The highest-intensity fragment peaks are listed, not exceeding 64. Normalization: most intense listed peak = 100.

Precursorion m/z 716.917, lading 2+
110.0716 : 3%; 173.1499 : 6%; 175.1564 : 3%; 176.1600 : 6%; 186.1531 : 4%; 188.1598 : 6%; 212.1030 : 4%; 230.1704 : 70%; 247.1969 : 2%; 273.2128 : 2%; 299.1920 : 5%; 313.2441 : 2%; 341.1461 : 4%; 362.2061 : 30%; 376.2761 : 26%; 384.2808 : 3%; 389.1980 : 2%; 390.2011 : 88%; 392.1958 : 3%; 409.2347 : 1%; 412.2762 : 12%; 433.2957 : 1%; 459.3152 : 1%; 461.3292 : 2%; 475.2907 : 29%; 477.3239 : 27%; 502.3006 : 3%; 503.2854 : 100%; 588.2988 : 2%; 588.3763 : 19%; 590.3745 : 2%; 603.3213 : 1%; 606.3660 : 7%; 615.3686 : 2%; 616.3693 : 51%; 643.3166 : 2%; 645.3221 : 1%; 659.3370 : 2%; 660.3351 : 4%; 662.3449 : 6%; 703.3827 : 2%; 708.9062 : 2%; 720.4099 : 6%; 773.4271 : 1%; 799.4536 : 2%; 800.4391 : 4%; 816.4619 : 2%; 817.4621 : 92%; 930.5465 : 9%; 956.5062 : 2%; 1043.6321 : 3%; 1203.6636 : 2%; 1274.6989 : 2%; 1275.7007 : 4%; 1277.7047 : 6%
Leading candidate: (+229.16)-C(+57.02)IIPNETK(+229.16)
Match confidence: 0.50
Lower-ranked matches: (+229.16)-C(+57.02)LIPNETK(+229.16) (0.50)
Leucine and isoleucine cannot be told apart here.
Fragment ions (first sequence): 212.10: internal PN; 230.17: intact tag; 341.15: internal PNE; 362.21: a1; 376.28: y1; 390.20: b1; 409.23: y5²⁺; 459.32: y2-H2O; 475.29: a2; 477.32: y2; 503.29: b2; 588.38: a3; 606.37: y3; 616.37: b3; 703.38: y4-NH3; 720.41: y4; 799.45: y5-H2O; 800.44: y5-NH3; 817.46: y5; 930.55: y6; 956.51: b6; 1043.63: y7

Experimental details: Species: Mus musculus. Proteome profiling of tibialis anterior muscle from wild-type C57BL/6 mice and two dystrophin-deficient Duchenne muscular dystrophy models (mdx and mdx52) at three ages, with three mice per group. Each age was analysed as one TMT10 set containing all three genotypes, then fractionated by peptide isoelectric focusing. Conditions of this sample: strain: C57BL/6 background; material: tibialis anterior muscle; health: mixed: healthy and Duchenne muscular dystrophy models; time: 16 weeks of age; multiplexed genotypes: wild type, mdx, mdx52 (3 mice each); fraction: IEF fraction 72. Cleavage enzyme: trypsin. MS instrument: Q Exactive | fragmentation: HCD.